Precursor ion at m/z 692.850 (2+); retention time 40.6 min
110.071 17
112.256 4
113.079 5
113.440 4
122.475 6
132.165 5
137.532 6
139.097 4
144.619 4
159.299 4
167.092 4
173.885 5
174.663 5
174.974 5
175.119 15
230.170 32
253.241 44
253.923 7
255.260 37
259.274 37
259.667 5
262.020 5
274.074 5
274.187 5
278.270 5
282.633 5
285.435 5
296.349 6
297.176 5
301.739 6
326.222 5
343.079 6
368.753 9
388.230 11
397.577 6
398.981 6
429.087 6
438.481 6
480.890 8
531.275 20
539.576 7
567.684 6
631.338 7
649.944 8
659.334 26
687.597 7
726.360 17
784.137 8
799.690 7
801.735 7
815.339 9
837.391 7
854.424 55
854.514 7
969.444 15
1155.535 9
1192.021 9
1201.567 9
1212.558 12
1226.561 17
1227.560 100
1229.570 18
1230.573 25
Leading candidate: [TMT6plex]-WDQHSNNVR (0.99)
Modifications: a TMT 6/10/11-plex tag on the N-terminus; Elemental formula: C56[13C]4H90N19[15N]O18; Calculated mass: 1383.6847 Da; Intensity explained: 29%; Organism: Mytilus galloprovincialis; Measured neutral mass: 1383.685 Da; Stretches of unproven order: H4-N6
Ions assigned: 175.119 [y(1)] | 274.187 [y(2)] | 388.230 [y(3)] | 726.360 [y(6)] | 854.424 [y(7)] | 969.444 [y(8)] | 531.275 [b(2)] | 659.334 [b(3)] | 837.391 [y(7)-NH3] | 631.338 [a(3)] | 110.071 [H immonium] | 230.170 [whole tag]

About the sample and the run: The sample was sourced from Mytilus galloprovincialis. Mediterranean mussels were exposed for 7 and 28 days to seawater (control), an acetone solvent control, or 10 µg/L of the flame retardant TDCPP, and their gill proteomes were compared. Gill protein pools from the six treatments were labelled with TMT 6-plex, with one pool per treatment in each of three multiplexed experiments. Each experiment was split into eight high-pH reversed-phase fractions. Sample details: run type: fraction series; material: gills; mixed conditions: control, solvent control (acetone) and TDCPP 10 µg/L at 7 and 28 days; extract: high pH reversed-phase peptide fraction; fraction: fraction 4. The sample was digested using trypsin. These spectra were measured on LTQ Orbitrap Elite.